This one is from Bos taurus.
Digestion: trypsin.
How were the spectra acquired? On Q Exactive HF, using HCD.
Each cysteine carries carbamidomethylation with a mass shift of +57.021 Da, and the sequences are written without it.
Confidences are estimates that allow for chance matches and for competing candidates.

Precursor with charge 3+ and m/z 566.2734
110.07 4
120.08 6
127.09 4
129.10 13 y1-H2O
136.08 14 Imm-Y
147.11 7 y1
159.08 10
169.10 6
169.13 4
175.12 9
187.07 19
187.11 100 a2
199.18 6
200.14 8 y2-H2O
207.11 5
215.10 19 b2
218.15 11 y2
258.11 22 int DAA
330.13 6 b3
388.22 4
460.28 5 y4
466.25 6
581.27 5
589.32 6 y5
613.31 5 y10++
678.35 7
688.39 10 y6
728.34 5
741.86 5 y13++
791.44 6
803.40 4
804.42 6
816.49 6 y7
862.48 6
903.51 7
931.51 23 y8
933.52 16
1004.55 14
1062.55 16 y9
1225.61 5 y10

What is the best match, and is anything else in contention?
DVDAAYMN[Deamidated]KVELEAK
Assignment confidence: 0.99
Alternative assignments: nothing close

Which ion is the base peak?
The ion observed at m/z 187.11 is a2. It represents the first 2 residues (DV), charge 1+, minus CO.

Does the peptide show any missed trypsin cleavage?
Cleavage did not occur after K9; the total is 1.

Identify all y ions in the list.
y1, y2, y4, y5, y6, y7, y8, y9, y10 and y13.

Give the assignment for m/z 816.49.
The annotation at m/z 816.49 is y7, which stands for the last 7 residues (KVELEAK), charge 1+.